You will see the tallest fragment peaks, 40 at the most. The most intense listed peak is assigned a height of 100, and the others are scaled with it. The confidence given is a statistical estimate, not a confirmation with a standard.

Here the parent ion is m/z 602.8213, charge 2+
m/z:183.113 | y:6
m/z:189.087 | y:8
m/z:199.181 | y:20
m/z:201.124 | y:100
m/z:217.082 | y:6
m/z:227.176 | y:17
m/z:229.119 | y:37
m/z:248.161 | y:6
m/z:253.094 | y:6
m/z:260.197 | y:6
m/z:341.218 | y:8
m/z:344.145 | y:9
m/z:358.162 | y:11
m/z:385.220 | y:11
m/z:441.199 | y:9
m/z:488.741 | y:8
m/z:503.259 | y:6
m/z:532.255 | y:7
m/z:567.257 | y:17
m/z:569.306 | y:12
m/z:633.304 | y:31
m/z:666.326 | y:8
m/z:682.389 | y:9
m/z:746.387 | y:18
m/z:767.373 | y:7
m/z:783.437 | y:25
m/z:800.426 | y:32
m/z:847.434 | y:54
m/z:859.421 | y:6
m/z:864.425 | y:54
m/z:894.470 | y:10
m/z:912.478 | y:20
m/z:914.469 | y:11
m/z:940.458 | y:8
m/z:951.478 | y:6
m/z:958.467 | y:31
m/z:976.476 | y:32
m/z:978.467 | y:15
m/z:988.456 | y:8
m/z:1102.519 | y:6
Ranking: {"LLNPTVASSM[+15.9949]R": "99%"}
Modified residues: oxidation on M10
Calculated mass: 1203.6282 Da
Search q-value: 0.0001
Protein: eIF-2-alpha kinase activator GCN1 (GCN1, P33892)
Residues: 1334-1344
Organism: Saccharomyces cerevisiae
What each peak is:
- y5, 567.257
- y6, 666.326
- y7, 767.373
- y8, 864.425
- y9, 978.467
- b2, 227.176
- b3, 341.218
- y5-CH4SO, 503.259
- y8-CH4SO, 800.426
- y9-CH4SO, 914.469
- a2, 199.181

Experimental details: Sample from Saccharomyces cerevisiae. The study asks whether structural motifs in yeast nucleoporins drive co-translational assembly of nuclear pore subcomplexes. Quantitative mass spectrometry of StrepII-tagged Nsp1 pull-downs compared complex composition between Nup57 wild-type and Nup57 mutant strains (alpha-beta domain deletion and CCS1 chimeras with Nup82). Sample details: material: affinity pull-down eluate. Digest: trypsin. Tandem mass spectra were obtained on Orbitrap Fusion Lumos. The peak lists were processed by MaxQuant, which moves fragments of known charge to their 1+ m/z.